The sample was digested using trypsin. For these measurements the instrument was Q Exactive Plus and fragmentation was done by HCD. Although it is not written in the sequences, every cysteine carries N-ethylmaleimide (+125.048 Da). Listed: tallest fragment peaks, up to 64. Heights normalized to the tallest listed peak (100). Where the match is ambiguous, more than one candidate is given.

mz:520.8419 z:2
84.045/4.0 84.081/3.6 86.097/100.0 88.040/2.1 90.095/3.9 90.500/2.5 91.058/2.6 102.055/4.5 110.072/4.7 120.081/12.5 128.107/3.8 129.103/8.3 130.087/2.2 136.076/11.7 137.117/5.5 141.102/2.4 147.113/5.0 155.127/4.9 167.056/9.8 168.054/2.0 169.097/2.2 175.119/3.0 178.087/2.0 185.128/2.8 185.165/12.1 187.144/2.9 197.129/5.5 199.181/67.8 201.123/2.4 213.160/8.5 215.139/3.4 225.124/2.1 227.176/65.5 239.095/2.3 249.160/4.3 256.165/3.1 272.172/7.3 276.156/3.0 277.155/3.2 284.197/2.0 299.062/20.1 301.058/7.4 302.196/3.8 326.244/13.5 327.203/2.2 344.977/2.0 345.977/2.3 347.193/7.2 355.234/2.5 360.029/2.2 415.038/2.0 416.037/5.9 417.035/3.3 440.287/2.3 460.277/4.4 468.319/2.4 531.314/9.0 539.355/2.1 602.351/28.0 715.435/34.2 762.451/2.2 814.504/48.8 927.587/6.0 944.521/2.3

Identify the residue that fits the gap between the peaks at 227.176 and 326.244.
The spacing comes out at 99.068. That corresponds to valine (V), residue mass 99.068.

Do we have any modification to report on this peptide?
Negative.

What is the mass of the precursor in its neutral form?
Taking the proton mass 1.00728 off the m/z and then multiplying by 2 gives 1039.669 Da.

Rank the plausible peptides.
LLVLAALAEK
How sure: 99%

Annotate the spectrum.
147.113 = y1; 276.156 = y2; 347.193 = y3; 460.277 = y4; 531.314 = y5; 602.351 = y6; 715.435 = y7; 814.504 = y8; 927.587 = y9; 227.176 = b2; 326.244 = b3; 129.103 = y1-H2O; 130.087 = y1-NH3; 199.181 = a2; 185.128 = int. LA; 185.165 = int. LV-CO; 213.160 = int. LV; 256.165 = int. LAA; 284.197 = int. VLA; 327.203 = int. AALA; 355.234 = int. VLAA; 84.045 = imm(E-H2O); 84.081 = imm(K-NH3); 86.097 = imm(L/I); 102.055 = imm(E)